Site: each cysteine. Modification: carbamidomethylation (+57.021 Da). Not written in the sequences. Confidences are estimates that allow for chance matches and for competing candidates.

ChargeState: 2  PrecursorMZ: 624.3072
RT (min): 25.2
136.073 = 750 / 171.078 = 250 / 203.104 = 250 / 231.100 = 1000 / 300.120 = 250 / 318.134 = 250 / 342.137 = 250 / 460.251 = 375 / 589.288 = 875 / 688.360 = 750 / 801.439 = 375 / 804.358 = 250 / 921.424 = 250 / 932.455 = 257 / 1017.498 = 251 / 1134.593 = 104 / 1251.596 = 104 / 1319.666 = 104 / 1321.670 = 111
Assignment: TESELVEAVDR
How sure: secure, 99%
Monoisotopic mass: 1246.6041 Da | Precursor error: -3.4 ppm | Observed mass: 1246.600 Da | Residues the ladder does not order: T1-E2, A8-R11
Peak labels: a2 203.104 | b2 231.100 | b3-H2O 300.120 | b3 318.134 | y4 460.251 | y5 589.288 | y6 688.360 | y7 801.439

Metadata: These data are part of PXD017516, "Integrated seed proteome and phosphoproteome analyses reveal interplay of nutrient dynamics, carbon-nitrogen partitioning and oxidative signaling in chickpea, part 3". The sample is from Cicer arietinum. Enzyme: trypsin. Source instrument: TripleTOF 6600.